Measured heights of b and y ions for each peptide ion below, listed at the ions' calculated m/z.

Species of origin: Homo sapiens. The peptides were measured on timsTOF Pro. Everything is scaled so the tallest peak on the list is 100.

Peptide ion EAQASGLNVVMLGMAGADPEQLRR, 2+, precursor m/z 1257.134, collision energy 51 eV
487.21 = 13 b5; 572.36 = 65 y4; 798.46 = 100 y6; 1100.54 = 15 b11; 1213.62 = 12 b12

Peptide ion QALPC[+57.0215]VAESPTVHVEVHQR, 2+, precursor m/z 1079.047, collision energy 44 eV
313.19 = 100 b3; 440.24 = 37 y3; 539.30 = 75 y4; 668.35 = 85 y5; 669.34 = 80 b6
767.42 = 40 y6; 956.45 = 67 b9; 1003.54 = 22 y8; 1201.64 = 17 y10; 1288.68 = 72 y11

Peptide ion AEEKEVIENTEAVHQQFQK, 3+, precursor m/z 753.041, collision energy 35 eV
330.13 = 9 b3; 408.21 = 100 y6²⁺; 457.75 = 47 y7²⁺; 458.22 = 41 b4; 493.26 = 86 y8²⁺
550.30 = 47 y4; 572.28 = 72 b10²⁺; 587.27 = 38 b5; 608.31 = 58 y10²⁺; 665.33 = 34 y11²⁺
672.32 = 43 b12²⁺; 678.36 = 30 y5; 686.34 = 22 b6; 729.85 = 47 y12²⁺; 786.39 = 34 y13²⁺
799.42 = 43 b7; 815.42 = 52 y6; 835.93 = 46 y14²⁺; 900.45 = 52 y15²⁺; 914.48 = 9 y7
928.46 = 89 b8; 985.52 = 9 y8; 1029.02 = 70 y17²⁺; 1343.63 = 13 b12

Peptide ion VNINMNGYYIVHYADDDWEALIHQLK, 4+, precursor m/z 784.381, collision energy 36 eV
214.12 = 31 b2; 260.20 = 43 y2; 327.20 = 18 b3; 376.24 = 59 y6²⁺; 388.26 = 46 y3
441.25 = 8 b4; 525.31 = 100 y4; 569.32 = 41 y9²⁺; 626.84 = 33 y10²⁺; 638.40 = 41 y5
751.48 = 31 y6; 777.38 = 40 y13²⁺; 822.52 = 29 y7; 858.92 = 36 y14²⁺; 927.44 = 28 y15²⁺
951.56 = 20 y8; 1033.52 = 28 y17²⁺; 1092.48 = 16 b18²⁺; 1115.05 = 28 y18²⁺; 1196.58 = 17 y19²⁺
1225.09 = 7 y20²⁺; 1282.12 = 17 y21²⁺

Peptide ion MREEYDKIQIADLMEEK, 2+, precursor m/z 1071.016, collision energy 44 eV
405.20 = 61 y3; 536.24 = 44 y4; 546.23 = 100 b4; 649.32 = 79 y5; 709.30 = 23 b5
764.35 = 25 y6; 824.32 = 51 b6; 835.39 = 33 y7; 948.47 = 14 y8; 952.42 = 13 b7
1065.50 = 24 b8; 1076.53 = 44 y9; 1189.61 = 73 y10; 1193.56 = 11 b9; 1317.71 = 26 y11
1377.68 = 14 b11; 1492.71 = 13 b12

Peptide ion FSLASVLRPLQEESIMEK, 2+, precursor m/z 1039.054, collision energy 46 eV
407.20 = 100 y3; 419.23 = 64 b4; 520.28 = 18 y4; 605.33 = 39 b6; 607.31 = 32 y5
718.41 = 17 b7; 874.51 = 59 b8; 1084.65 = 39 b10; 1106.54 = 35 y9; 1203.59 = 53 y10

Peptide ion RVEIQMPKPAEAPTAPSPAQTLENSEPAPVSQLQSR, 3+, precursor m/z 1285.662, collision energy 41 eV
385.22 = 27 b3; 718.38 = 76 y6; 757.40 = 57 b6; 982.55 = 75 b8; 1082.60 = 24 y10
1288.65 = 100 y25²⁺; 1298.67 = 69 y12; 1322.67 = 65 b25²⁺

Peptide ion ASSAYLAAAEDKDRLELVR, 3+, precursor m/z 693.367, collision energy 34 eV
246.11 = 10 b3; 274.19 = 23 y2; 317.15 = 16 b4; 387.27 = 9 y3; 450.77 = 16 y7²⁺
480.21 = 10 b5; 514.81 = 42 y8²⁺; 516.31 = 4 y4; 572.33 = 12 y9²⁺; 593.29 = 19 b6
629.40 = 6 y5; 636.85 = 14 y10²⁺; 647.30 = 10 b13²⁺; 664.33 = 24 b7; 672.37 = 31 y11²⁺
707.89 = 88 y12²⁺; 743.40 = 100 y13²⁺; 785.50 = 20 y6; 799.95 = 90 y14²⁺; 881.48 = 96 y15²⁺
917.00 = 24 y16²⁺; 935.45 = 10 b10; 952.49 = 18 b18²⁺; 960.51 = 42 y17²⁺; 1004.03 = 12 y18²⁺
1028.62 = 10 y8

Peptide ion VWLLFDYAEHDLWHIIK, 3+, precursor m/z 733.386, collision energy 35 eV
260.20 = 28 y2; 286.15 = 51 b2; 373.28 = 85 y3; 399.24 = 63 b3; 510.34 = 27 y4
531.30 = 55 y8²⁺; 631.34 = 13 y10²⁺; 696.42 = 54 y5; 712.87 = 100 y11²⁺; 809.50 = 31 y6
843.92 = 28 y13²⁺; 844.91 = 26 b13²⁺; 900.46 = 86 y14²⁺; 913.44 = 55 b14²⁺; 924.53 = 65 y7
957.00 = 49 y15²⁺; 1050.04 = 55 y16²⁺

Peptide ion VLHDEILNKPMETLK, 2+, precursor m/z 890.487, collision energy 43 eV
350.22 = 18 b3; 361.24 = 61 y3; 465.25 = 76 b4; 490.29 = 100 y4; 594.29 = 52 b5
707.37 = 87 b6; 718.38 = 59 y6; 820.46 = 86 b7; 846.48 = 62 y7; 934.50 = 15 b8
960.52 = 62 y8; 1062.59 = 73 b9; 1073.60 = 31 y9; 1290.69 = 61 b11

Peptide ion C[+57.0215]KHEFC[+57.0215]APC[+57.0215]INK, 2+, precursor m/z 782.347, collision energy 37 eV
289.13 = 42 b2; 555.23 = 100 b4; 862.33 = 96 b6; 1009.46 = 19 y8; 1138.50 = 19 y9
1275.56 = 94 y10